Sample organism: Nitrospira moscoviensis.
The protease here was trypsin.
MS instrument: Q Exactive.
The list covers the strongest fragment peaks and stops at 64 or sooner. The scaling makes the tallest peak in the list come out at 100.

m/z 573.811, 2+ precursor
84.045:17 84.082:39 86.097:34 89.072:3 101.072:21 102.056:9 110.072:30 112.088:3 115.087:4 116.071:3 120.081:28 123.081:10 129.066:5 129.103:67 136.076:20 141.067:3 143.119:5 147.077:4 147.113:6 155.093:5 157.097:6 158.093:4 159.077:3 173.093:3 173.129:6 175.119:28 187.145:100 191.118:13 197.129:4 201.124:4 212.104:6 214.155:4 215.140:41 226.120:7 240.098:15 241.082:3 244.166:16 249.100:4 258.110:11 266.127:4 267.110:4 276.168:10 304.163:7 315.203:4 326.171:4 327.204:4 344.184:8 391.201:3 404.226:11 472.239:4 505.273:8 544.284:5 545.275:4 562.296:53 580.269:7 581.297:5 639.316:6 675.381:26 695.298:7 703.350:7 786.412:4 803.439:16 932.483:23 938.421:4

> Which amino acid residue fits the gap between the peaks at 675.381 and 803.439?
The step is 128.058; glutamine (Q) has residue mass 128.059 and matches it.

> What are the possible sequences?
TLEQIGTGTAR
Match probability: 99%

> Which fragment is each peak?
84.045 imm. E-H2O
86.097 imm. L/I
101.072 imm. Q
102.056 imm. E
112.088 imm. R-NH3
141.067 internal-GT-H2O
158.093 y(1)-NH3
159.077 internal-GT
173.093 internal-TA
175.119 y(1)
187.145 a(2)
197.129 b(2)-H2O
215.140 b(2)
240.098 internal-EQ-H2O
258.110 internal-EQ
326.171 b(3)-H2O
344.184 b(3)
404.226 y(4)
472.239 b(4)
505.273 y(5)
544.284 y(6)-H2O
562.296 y(6)
675.381 y(7)
786.412 y(8)-NH3
803.439 y(8)
932.483 y(9)

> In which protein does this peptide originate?
Putative Carboxymethylenebutenolidase (NITMOv2_2241, A0A0K2GDG4), residues 10 to 20.